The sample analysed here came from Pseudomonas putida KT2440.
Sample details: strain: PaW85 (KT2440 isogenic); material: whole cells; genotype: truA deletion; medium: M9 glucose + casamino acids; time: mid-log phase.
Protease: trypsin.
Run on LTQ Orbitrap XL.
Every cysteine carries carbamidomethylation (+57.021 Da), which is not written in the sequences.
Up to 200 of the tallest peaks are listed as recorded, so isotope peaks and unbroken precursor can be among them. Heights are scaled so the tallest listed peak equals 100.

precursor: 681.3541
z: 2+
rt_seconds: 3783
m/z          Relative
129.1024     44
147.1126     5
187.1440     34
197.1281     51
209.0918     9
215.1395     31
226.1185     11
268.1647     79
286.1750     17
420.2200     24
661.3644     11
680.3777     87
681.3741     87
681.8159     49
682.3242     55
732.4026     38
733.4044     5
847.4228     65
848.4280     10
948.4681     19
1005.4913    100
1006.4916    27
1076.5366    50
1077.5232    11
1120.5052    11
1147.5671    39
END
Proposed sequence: LTAAGTN(+0.98)AQLGTSR, secure, 99%
Molecular formula: C55H96N18O22
Monoisotopic mass: 1360.6947 Da
Matched intensity: 62%
Bonds covered: 8 of 13
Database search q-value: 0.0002
Source protein: UDP-N-acetylmuramate--L-alanine ligase (murC, Q88N75)
Protein positions: 153-166
Taxon: Pseudomonas putida
Fragment matches: 187.1440 (a2+), 197.1281 (b2-H2O+), 215.1395 (b2+), 268.1647 (b3-H2O+), 286.1750 (b3+), 420.2200 (y4+), 661.3644 (y6+), 732.4026 (y7+), 733.4044 (y7+ isotope), 847.4228 (y8+), 848.4280 (y8+ isotope), 948.4681 (y9+), 1005.4913 (y10+), 1006.4916 (y10+ isotope), 1076.5366 (y11+), 1147.5671 (y12+)